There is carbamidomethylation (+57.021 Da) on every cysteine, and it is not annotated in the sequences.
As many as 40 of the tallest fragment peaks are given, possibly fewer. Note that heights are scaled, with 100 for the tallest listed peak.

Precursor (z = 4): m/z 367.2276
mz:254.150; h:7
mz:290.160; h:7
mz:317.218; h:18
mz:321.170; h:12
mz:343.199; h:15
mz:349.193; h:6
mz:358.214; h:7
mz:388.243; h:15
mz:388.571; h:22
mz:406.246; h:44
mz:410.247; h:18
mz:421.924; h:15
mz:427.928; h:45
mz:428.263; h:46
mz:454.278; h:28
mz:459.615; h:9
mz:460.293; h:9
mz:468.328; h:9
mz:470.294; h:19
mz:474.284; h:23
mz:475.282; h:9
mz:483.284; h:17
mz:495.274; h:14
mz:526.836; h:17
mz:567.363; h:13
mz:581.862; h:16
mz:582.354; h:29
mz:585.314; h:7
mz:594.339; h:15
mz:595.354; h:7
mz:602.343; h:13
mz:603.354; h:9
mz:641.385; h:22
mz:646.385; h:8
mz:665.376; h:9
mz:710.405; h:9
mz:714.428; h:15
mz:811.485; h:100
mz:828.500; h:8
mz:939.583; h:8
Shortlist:
* ALTQLKPFIHVAK [99%]
Backbone bonds with an ion: 8 of 12
From protein: Acetyltransferase, GNAT family (MXAN_6704, Q1CXQ2)
Organism: Myxococcus xanthus
Order not fixed by the main ion series: A1-L2, T3-Q4, V11-K13
Ion assignments: 811.485 [y7] | 428.263 [y11³⁺ 13C] | 427.928 [y11³⁺] | 406.246 [y7²⁺] | 582.354 [y10-NH3²⁺] | 454.278 [y4] | 641.385 [y11²⁺] | 470.294 [y8²⁺] | 317.218 [y3] | 526.836 [y9²⁺] | 594.339 [int. PFIHV] | 714.428 [y6] | 343.199 [int. LTQ] | 495.274 [int. PFIH] | 567.363 [y5] | 665.376 [int. PFIHVA] | 939.583 [y8] | 358.214 [int. PFI]

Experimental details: Species sampled: Myxococcus xanthus DK 1622. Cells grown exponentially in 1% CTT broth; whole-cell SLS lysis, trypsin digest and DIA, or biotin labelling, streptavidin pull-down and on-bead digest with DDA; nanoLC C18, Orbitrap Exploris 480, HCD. Experimental condition: strain: DK1622 background; material: cells. Protein cleavage by trypsin. How were the spectra acquired? On Orbitrap Exploris 480, using HCD.